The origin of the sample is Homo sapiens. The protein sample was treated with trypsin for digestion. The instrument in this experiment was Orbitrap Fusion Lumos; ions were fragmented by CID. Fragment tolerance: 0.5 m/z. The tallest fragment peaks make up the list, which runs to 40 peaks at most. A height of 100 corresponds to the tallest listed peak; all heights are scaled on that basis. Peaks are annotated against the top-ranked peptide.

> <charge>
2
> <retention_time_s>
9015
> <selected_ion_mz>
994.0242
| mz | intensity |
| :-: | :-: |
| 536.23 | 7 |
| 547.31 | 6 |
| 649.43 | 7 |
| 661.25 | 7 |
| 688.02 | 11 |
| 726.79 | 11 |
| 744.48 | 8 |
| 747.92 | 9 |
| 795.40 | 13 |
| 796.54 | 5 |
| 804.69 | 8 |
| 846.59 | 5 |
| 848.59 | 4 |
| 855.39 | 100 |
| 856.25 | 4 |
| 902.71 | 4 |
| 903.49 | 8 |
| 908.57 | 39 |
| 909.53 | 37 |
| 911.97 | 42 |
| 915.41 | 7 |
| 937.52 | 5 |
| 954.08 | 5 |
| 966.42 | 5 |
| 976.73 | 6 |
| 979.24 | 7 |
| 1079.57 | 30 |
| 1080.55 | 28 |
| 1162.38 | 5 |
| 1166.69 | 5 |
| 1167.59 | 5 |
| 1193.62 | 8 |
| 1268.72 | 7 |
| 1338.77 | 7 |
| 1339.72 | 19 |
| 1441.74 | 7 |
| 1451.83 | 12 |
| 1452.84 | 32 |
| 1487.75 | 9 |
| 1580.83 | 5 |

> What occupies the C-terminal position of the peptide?
F (phenylalanine).

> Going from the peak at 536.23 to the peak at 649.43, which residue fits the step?
The difference is 113.20, which corresponds to leucine or isoleucine (L/I), residue mass 113.08.

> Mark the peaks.
536.23 y4, 547.31 b3, 649.43 y5, 795.40 b5, 796.54 b5 13C, 908.57 b6 or y8, 937.52 a7, 1079.57 y10 or b8, 1166.69 b9, 1338.77 b11, 1339.72 y12, 1451.83 b12

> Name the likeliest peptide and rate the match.
* (+229.16)-M(+15.99)AVTFIGNSTAIQELF [confident]

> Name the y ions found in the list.
y4, y5 and y12.

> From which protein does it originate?
Tubulin beta chain (TUBB, P07437), residues 363 to 378.

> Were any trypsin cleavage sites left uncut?
The peptide contains none.

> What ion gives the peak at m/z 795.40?
m/z 795.40 represents b5, namely the first 5 residues (MAVTF), charge 1+.